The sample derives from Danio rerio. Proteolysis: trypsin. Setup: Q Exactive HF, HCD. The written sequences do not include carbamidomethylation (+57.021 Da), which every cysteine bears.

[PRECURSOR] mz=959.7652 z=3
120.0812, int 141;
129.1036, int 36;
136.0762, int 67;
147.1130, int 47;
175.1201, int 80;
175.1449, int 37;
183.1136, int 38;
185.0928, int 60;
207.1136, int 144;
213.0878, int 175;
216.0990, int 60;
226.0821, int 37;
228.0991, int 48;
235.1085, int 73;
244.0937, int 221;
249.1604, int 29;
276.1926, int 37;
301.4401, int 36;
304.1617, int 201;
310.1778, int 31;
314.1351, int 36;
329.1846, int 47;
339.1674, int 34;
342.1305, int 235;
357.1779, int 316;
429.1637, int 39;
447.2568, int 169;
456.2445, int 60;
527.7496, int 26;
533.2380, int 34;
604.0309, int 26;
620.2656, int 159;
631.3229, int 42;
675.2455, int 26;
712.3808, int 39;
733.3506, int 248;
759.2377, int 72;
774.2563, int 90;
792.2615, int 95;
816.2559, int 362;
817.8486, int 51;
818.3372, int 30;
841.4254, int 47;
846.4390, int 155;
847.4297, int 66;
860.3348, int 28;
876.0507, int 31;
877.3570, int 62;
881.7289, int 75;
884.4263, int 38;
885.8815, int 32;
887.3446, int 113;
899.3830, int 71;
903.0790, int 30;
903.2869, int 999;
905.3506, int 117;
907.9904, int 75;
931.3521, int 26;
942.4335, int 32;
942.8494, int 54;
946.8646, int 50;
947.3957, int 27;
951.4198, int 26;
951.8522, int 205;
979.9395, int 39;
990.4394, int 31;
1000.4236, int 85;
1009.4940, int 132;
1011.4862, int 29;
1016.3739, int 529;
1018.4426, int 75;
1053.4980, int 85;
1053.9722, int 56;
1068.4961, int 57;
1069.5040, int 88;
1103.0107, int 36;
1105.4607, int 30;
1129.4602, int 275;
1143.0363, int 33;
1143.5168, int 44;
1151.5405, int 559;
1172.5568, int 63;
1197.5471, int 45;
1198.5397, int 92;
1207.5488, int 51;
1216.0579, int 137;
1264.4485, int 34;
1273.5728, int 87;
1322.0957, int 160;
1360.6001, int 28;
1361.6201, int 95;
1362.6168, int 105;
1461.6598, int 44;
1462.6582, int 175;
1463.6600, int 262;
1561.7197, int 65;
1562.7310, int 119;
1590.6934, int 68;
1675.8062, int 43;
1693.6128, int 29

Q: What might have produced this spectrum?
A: FSPDEPVFRPDGNSCYYILSNDER, probability 99%

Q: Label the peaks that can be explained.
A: 1151.5405 [y19++], 733.3506 [y6], 342.1305 [internal PDE], 304.1617 [y2], 1322.0957 [y22++], 620.2656 [y5], 846.4390 [y7], 207.1136 [a2], 120.0812 [immonium F], 1216.0579 [y20++], 1009.4940 [y8], 1273.5728 [y21++], 175.1201 [y1], 881.7289 [y22+++], 235.1085 [b2], 1590.6934 [y13], 136.0762 [immonium Y], 1207.5488 [y20-NH3++], 712.3808 [internal PVFRPD], 429.1637 [internal SPDE], 979.9395 [y16++], 1103.0107 [y18++], 533.2380 [y4]
Another precursor seems to contribute: NELVTYEWNDETLYK [z=2] - 147.1130 [y1], 244.0937 [b2], 310.1778 [y2], 357.1779 [b3], 456.2445 [b4], 1197.5471 [y9], 1461.6598 [y11]